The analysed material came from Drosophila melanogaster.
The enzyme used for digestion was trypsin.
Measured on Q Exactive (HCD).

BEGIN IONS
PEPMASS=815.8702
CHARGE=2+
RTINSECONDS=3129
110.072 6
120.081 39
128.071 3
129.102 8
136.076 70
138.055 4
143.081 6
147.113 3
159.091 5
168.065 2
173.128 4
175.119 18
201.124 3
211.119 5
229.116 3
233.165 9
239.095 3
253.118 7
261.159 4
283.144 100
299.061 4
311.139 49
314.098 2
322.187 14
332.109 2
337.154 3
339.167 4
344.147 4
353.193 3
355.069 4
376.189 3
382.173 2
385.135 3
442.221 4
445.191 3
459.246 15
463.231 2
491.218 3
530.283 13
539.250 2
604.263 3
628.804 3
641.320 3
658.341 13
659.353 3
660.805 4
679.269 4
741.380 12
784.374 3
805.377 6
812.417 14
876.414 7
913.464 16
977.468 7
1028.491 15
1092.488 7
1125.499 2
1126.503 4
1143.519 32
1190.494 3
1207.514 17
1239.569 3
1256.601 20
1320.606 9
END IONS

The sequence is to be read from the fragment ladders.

Taking the precursor at m/z 815.8702 with its charge of 2+, we get a neutral mass of 1629.726 Da.

y ions in order from the C-terminus, measured from water plus a proton (19.018):
y1 175.119: +156.101 = R
y2 322.187: +147.068 = F
y3 459.246: +137.059 = H
y4 530.283: +71.037 = A
y5 658.341: +128.058 = Q
y6 805.377: +147.036 = M(+15.99)
y7 876.414: +71.037 = A
y8 977.468: +101.054 = T
y9 1092.488: +115.020 = D
y10 1207.514: +115.026 = D
y11 1320.606: +113.092 = L/I
Between the last y ion and the whole peptide (MH+): 310.13 = a gap that could be F + Y

b ladder, starting at 1.007 for a proton, read from the N-terminus:
b2 311.139: +310.132 = a gap that could be F + Y
b4 539.250: +228.111 = a gap that could be D + L/I, or E + V, or M + P

Reading, N- to C-terminus: <310.132>LDDTAM(ox)QAHFR (unresolved stretches are given as masses). L = Leu or Ile.

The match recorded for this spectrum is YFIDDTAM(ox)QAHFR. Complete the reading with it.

- YF: calculated 310.132, observed 310.132
Its calculated mass is 1629.725 Da, and the precursor gives 1629.726.

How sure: firm, 99%
Annotation: 110.072: immonium H; 120.081: immonium F; 136.076: immonium Y; 175.119: y(1); 201.124: ID-CO internal; 229.116: ID internal; 233.165: FI-CO internal; 261.159: FI internal; 283.144: a(2); 311.139: b(2); 314.098: DDT-H2O internal; 322.187: y(2); 332.109: DDT internal; 344.147: IDD internal; 376.189: FID internal; 442.221: y(3)-NH3; 445.191: IDDT internal; 459.246: y(3); 530.283: y(4); 539.250: b(4); 604.263: y(10)++; 628.804: y(11)-CH4SO++; 641.320: y(5)-NH3; 658.341: y(5); 660.805: y(11)++; 741.380: y(6)-CH4SO; 805.377: y(6); 812.417: y(7)-CH4SO; 876.414: y(7); 913.464: y(8)-CH4SO; 977.468: y(8); 1028.491: y(9)-CH4SO; 1092.488: y(9); 1143.519: y(10)-CH4SO; 1190.494: y(10)-NH3; 1207.514: y(10); 1256.601: y(11)-CH4SO; 1320.606: y(11)